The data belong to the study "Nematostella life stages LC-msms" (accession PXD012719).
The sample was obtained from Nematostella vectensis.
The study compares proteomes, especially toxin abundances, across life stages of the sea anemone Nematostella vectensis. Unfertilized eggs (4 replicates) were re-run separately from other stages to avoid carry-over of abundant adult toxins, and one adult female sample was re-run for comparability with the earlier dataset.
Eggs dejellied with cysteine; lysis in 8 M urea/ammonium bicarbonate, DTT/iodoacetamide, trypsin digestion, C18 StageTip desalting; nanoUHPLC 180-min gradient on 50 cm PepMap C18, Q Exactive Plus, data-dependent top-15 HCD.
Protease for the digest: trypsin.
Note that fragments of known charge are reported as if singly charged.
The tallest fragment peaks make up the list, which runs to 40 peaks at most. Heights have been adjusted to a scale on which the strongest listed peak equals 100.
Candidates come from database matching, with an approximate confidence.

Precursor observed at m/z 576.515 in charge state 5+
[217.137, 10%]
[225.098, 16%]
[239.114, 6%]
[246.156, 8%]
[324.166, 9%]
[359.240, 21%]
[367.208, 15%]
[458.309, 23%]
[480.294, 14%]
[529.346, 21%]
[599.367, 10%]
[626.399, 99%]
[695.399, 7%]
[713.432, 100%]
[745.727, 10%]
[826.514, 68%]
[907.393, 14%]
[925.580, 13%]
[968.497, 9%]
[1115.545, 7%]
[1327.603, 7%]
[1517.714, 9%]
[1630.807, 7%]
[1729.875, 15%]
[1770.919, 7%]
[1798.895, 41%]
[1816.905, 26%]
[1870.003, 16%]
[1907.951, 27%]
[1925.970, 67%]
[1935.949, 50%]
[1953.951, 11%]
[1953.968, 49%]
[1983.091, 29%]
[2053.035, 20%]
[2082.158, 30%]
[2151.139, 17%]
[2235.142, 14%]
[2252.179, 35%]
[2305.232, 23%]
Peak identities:
* 246.156 = y2
* 359.240 = y3
* 458.309 = y4
* 529.346 = y5
* 626.399 = y6
* 713.432 = y7
* 826.514 = y8
* 925.580 = y9
* 2151.139 = y20
* 2252.179 = y21
* 367.208 = b3
* 480.294 = b4
* 1115.545 = b10
* 1517.714 = b13
* 1630.807 = b14
* 1729.875 = b15
* 1816.905 = b16
* 1953.968 = b17
* 2053.035 = b18
* 1798.895 = b16-H2O
* 1935.949 = b17-H2O
* 2235.142 = b20-H2O
* 1925.970 = a17
* 225.098 = SH internal
* 239.114 = TH internal
* 324.166 = VSH internal
Best candidate: KTHIFTGNTDQHHIVSHVISPAVIAR
Probability: 0.99
Modifications: none; Elemental formula: C128H204N40O36; Explained intensity: 78%; Cleavages seen: 17 of 25; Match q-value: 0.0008; Protein match: Uncharacterized protein (NEMVEDRAFT_v1g247592, A7SV43); Protein positions: 910-935